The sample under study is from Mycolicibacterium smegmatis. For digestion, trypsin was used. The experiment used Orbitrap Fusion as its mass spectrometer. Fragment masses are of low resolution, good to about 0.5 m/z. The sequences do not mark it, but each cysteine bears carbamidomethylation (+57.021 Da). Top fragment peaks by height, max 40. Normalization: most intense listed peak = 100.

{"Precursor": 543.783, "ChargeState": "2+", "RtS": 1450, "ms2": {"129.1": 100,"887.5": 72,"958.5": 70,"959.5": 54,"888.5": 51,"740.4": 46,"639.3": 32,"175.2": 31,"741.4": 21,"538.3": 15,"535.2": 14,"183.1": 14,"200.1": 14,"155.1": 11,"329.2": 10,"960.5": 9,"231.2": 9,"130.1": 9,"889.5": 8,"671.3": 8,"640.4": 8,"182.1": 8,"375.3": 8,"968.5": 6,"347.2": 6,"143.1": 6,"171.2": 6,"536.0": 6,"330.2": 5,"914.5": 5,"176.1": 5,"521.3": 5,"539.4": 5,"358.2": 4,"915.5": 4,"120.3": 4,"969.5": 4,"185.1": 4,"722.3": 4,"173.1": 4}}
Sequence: KAFTTYAER [99%]
Modifications: none
Chemical formula: C49H75N13O15
Share of listed intensity explained: 69%
Cleavages seen: 7 of 8
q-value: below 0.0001
Order taken from the database: A7-E8
Annotated peaks: 175.2 y1, 182.1 b2-H2O, 183.1 b2-NH3, 200.1 b2, 329.2 b3-H2O, 347.2 b3, 358.2 y3-NH3, 375.3 y3, 535.2 p-H2O++, 538.3 y4, 539.4 y4 13C, 639.3 y5, 640.4 y5 13C, 722.3 y6-H2O, 740.4 y6, 741.4 y6 13C, 887.5 y7, 888.5 y7 13C, 958.5 y8, 959.5 y8 13C